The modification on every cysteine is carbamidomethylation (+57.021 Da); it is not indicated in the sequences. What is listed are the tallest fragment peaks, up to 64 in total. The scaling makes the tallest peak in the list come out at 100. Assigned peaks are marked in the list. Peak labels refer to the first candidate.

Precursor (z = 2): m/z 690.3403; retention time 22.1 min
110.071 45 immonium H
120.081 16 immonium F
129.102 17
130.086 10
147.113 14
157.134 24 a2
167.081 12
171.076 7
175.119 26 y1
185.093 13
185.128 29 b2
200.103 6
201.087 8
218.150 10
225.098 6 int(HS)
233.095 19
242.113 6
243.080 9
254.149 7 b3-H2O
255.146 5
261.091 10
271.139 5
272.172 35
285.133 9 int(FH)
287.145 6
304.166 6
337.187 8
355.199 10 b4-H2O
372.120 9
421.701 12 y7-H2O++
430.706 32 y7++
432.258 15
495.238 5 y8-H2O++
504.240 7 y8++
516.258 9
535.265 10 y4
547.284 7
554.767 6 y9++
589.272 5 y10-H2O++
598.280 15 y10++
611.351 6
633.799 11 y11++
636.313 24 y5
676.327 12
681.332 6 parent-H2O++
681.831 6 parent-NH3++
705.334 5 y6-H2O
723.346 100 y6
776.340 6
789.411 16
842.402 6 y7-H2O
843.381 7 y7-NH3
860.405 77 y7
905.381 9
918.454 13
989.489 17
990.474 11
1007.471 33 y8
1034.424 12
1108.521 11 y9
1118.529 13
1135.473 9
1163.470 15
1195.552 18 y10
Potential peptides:
1. LASTFHSTSCLR (very high)
Mods: only the fixed ones | Chemical formula: C58H94N18O19S | Calculated mass: 1378.6663 Da | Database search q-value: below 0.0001 | Source protein: Ubiquitin-associated protein 1 (UBAP1, Q9NZ09) | Taxon: Homo sapiens | Neutral mass: 1378.666 Da
Looks chimeric with: EMEAELEDERK, 2+, precursor 689.81. Ions: 147.113 [y1], 261.091 [b2], 432.258 [y3], 547.284 [y4], 676.327 [y5], 789.411 [y6], 918.454 [y7], 989.489 [y8], 1118.529 [y9]

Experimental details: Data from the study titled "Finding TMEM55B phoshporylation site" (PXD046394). Sampled organism(s): Homo sapiens. Conditions of this sample: strain: U2OS; material: cells; genotype: TMEM55B wild type-GFP expression (adenovirus); treatment: sodium arsenite; dose: 300 µM; time: 2 h; extract: GFP pull-down, gel band, chymotrypsin digest. These are HCD spectra acquired on Orbitrap Fusion Lumos.